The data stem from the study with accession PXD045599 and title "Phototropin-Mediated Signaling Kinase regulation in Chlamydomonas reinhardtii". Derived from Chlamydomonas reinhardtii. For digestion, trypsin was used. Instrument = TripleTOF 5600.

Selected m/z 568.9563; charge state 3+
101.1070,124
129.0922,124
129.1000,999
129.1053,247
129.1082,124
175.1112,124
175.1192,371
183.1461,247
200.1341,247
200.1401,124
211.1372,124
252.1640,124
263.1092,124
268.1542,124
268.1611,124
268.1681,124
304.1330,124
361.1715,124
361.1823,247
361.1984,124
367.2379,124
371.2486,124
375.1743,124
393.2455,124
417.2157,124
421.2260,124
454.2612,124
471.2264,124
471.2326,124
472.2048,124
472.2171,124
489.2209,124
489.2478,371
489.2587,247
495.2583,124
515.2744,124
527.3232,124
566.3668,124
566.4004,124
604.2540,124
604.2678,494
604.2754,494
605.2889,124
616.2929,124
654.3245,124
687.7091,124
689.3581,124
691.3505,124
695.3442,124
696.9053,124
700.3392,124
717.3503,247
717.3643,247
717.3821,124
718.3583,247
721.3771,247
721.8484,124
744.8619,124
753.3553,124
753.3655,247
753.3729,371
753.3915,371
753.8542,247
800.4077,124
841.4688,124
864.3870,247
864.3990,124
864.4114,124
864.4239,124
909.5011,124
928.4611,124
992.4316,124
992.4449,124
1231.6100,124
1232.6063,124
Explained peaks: 175.1192 = y1+ +R | 361.1823 = y3+ +GE | 489.2478 = y4+ +Q | 604.2678 = y5+ +D | 717.3503 = y6+ +L | 864.3870 = y7+ +M[Oxidation] | 992.4449 = y8+ +Q | 753.3553 = y13++ | 200.1401 = b2+ +AK | 566.3668 = b6+ | 841.4688 = b8+ +M[Oxidation]Q | 421.2260 = b8++ | 471.2326 = y4-H2O+ | 472.2171 = y4-NH3+ | 393.2455 = b4-NH3+ | 304.1330 = internal GVM[Oxidation] | 417.2157 = internal IGVM[Oxidation] | 101.1070 = Imm-K
Candidates:
- AKPIGVM[Oxidation]QM[Oxidation]LDQGER | 0.99
Chemical formula: C70H121N21O24S2
Mass error: +8.0 ppm
Explained intensity: 26%
Bond coverage: 9 of 14
Protein match: Soluble inorganic pyrophosphatase 2 (ppa2, Q949J1)
Protein's organism: Chlamydomonas reinhardtii
Measured neutral mass: 1703.847 Da
Order not fixed by the main ion series: A1-K2, P3-V6, G13-E14